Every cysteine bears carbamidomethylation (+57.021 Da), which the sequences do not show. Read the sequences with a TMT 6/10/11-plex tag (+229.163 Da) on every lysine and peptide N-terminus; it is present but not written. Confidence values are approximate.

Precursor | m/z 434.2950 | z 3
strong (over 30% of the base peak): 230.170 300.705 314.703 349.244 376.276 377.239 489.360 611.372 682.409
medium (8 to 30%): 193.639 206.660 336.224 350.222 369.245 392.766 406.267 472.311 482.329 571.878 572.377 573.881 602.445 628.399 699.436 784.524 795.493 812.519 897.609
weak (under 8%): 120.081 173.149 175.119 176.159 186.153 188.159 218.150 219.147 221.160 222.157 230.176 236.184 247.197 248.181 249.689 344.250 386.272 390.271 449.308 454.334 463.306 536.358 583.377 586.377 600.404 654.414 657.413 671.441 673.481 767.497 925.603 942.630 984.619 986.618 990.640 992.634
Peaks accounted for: 230.170 [tag ion]; 489.360 [y2]; 314.703 [b3^2+]; 376.276 [y1]; 611.372 [b3-NH3]; 682.409 [b4-NH3]; 482.329 [b2-NH3]; 784.524 [a5]; 699.436 [b4]; 350.222 [b4^2+]; 628.399 [b3]; 193.639 [b1^2+]; 812.519 [b5]; 602.445 [y3]; 795.493 [b5-NH3]; 897.609 [a6]; 673.481 [y4]; 671.441 [a4]; 386.272 [b1]; 463.306 [b6^2+]; 925.603 [b6]; 600.404 [a3]
Call: RIEAILK (prob. 0.90); RLEALLK (prob. 0.05)
Mass alone cannot separate the I and L versions.
PTMs: only the fixed ones; Monoisotopic mass: 1299.8644 Da; Precursor error: -0.9 ppm; Matched intensity: 54%; Measured neutral mass: 1299.863 Da

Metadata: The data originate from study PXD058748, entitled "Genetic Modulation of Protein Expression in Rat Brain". The sample analysed here came from Rattus norvegicus. Conditions of this sample: material: whole brain. The digesting enzyme was trypsin. Data were collected with HCD fragmentation on Orbitrap Fusion.